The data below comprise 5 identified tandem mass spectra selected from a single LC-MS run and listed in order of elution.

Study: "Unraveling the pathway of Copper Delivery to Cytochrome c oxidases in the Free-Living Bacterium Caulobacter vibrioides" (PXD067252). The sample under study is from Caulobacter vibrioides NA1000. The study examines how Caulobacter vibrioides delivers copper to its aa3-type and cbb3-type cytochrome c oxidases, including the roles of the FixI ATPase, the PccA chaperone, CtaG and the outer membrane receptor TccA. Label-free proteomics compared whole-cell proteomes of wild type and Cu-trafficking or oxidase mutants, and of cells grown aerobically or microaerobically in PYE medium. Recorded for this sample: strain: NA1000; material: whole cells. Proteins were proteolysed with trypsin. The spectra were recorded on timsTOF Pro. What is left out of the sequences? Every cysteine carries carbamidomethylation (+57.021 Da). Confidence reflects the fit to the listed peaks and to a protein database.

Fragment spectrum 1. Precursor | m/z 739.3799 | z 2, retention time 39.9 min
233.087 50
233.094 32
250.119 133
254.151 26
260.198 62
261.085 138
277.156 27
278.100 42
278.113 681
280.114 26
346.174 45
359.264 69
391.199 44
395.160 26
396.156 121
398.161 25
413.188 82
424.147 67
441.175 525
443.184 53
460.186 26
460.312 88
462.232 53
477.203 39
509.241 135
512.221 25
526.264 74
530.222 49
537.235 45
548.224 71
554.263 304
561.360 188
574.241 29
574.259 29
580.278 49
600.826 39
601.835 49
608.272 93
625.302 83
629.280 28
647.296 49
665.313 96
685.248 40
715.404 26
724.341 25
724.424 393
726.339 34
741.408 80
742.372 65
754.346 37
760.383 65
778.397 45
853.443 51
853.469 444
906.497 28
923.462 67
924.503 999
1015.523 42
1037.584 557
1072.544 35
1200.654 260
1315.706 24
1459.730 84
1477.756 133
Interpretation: YNYLAEYTTVLK (confidence 0.99)
Bonds covered: 9 of 11
Protein's organism: Caulobacter vibrioides
Ions assigned:
y2	260.198
y3	359.264
y4	460.312
y5	561.360
y6	724.424
y7	853.469
y8	924.503
y9	1037.584
y10	1200.654
y10++	600.826
b2	278.113
b3	441.175
b4	554.263
b5	625.302
b6	754.346
y8-H2O	906.497
b2-NH3	261.085
b3-NH3	424.147
b4-NH3	537.235
b5-NH3	608.272
a2	250.119
a3	413.188
a4	526.264
precursor	1477.756
internal YL	277.156
internal NYL	391.199
internal NYLA	462.232

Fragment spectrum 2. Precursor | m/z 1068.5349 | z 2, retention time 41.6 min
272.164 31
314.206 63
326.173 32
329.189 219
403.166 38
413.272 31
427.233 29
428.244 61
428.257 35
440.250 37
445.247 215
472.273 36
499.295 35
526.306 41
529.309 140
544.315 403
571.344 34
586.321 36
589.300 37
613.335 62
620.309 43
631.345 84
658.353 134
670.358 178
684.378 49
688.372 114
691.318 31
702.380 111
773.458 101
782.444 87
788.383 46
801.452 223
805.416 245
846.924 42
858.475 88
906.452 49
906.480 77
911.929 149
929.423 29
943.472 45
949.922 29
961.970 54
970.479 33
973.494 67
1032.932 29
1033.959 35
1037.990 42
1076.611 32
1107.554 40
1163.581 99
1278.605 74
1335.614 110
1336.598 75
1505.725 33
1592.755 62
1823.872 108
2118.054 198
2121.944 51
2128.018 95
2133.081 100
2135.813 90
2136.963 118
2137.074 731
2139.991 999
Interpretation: TLVMVSGLGDGAETFETVGPR (confidence 0.99)
Bonds covered: 14 of 20
Protein's organism: Caulobacter vibrioides
Ions assigned:
y3	329.189
y4	428.257
y5	529.309
y6	658.353
y7	805.416
y8	906.480
y11	1163.581
y12	1278.605
y13	1335.614
y15	1505.725
y16	1592.755
y18++	911.929
b3	314.206
b4	445.247
b5	544.315
b6	631.345
b7	688.372
b8	801.452
b9	858.475
b10	973.494
y7-NH3	788.383
b4-H2O	427.233
b5-H2O	526.306
b6-H2O	613.335
b7-H2O	670.358
a8	773.458

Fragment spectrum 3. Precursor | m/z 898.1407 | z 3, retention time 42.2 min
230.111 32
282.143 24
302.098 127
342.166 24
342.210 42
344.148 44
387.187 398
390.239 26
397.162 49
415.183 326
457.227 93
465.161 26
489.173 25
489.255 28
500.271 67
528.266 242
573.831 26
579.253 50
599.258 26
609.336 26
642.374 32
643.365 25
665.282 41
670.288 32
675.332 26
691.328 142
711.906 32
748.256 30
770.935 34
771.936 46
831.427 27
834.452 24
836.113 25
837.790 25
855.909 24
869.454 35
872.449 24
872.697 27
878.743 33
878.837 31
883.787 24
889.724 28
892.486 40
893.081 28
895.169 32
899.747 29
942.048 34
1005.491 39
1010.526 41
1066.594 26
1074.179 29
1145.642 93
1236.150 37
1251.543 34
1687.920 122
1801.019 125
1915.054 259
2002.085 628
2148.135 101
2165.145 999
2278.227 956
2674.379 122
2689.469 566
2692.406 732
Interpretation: ADDILYSNLFTGVHGNYLRPSVIK (confidence 0.90)
Bonds covered: 10 of 23
Protein's organism: Caulobacter vibrioides
Ions assigned:
y10++	573.831
y11++	642.374
y14++	770.935
y15	1687.920
y16	1801.019
y17	1915.054
y18	2002.085
y19	2165.145
y20	2278.227
b3	302.098
b4	415.183
b5	528.266
b6	691.328
b9	1005.491
y13-NH3++	711.906
y16-NH3++	892.486
y19-NH3	2148.135
a4	387.187
a5	500.271
precursor	2692.406
internal DDI	344.148
internal ILY	390.239
internal DDIL	457.227

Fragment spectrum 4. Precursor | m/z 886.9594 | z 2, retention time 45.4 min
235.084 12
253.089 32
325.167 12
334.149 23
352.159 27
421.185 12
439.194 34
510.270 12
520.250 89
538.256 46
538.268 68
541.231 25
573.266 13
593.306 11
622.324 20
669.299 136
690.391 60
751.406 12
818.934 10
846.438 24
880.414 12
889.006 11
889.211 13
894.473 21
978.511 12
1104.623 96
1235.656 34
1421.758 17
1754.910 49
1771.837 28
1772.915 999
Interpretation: HDVSVMPLGFPTGFLR (confidence 0.90)
Bonds covered: 7 of 15
Protein's organism: Caulobacter vibrioides
Ions assigned:
y6	690.391
y8	894.473
y10	1104.623
y11	1235.656
y13	1421.758
b2	253.089
b3	352.159
b4	439.194
b5	538.256
b6	669.299
b2-H2O	235.084
b3-H2O	334.149
b4-H2O	421.185
b5-H2O	520.250
precursor	1772.915

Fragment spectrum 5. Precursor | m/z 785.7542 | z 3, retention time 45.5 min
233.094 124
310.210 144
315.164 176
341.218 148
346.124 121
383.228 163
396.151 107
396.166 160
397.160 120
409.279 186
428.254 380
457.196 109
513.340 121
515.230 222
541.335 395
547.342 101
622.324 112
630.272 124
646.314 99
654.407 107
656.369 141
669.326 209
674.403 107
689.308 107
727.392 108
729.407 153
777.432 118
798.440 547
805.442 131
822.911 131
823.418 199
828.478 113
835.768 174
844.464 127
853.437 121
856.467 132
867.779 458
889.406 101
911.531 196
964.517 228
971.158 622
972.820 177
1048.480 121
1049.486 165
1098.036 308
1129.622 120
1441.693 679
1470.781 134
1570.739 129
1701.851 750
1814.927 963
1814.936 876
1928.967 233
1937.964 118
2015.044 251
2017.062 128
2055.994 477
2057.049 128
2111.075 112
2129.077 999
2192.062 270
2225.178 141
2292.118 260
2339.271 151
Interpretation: LLNSLLGLDENDFLAATHGTIK (confidence 0.90)
Bonds covered: 10 of 21
Protein's organism: Caulobacter vibrioides
Ions assigned:
y6	656.369
y8	798.440
y9	911.531
y15++	822.911
y16	1701.851
y17	1814.927
y18++	964.517
y19	2015.044
y20	2129.077
b3	341.218
b4	428.254
b5	541.335
b6	654.407
b18	1937.964
y20-H2O	2111.075
y21-NH3	2225.178
a5	513.340
internal LNS	315.164
y15++ iso1	823.418